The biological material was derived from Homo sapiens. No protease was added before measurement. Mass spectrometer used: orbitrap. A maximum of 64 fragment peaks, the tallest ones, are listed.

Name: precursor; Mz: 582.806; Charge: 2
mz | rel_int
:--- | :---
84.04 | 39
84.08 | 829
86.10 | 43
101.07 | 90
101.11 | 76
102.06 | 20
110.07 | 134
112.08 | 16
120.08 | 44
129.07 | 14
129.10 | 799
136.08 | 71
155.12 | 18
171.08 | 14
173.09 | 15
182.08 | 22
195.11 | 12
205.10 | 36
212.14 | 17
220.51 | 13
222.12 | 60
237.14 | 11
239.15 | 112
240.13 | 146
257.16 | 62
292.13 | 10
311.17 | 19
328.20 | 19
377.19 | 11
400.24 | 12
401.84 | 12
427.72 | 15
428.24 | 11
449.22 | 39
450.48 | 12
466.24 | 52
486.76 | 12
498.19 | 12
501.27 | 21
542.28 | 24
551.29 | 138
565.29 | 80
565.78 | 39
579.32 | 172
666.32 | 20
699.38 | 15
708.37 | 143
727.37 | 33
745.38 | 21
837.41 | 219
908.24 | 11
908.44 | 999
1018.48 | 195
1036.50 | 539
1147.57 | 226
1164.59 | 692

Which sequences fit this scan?
KQAEELRQY (very strong, 99%)

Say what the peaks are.
y1+ 182.08
y3+ 466.24
y4+ 579.32
y5+ 708.37
y6+ 837.41
y7+ 908.44
y8+ 1036.50
b2+ 257.16
b3+ 328.20
b7++ 428.24
y2-H2O+ 292.13
y3-NH3+ 449.22
y8-H2O+ 1018.48
b2-H2O+ 239.15
b2-NH3+ 240.13
b3-NH3+ 311.17
a1+ 101.11
Imm-E-H2O 84.04
Imm-K-NH3 84.08
Imm-L/I 86.10
Imm-Q 101.07
Imm-E 102.06
Imm-Y 136.08

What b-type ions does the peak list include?
b2, b3 and b7.

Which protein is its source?
NBPF family member NBPF1 (NBPF1, Q3BBV0), residues 87 to 95; number of other genes with the same peptide: 10.

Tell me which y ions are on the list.
y1, y3, y4, y5, y6, y7 and y8.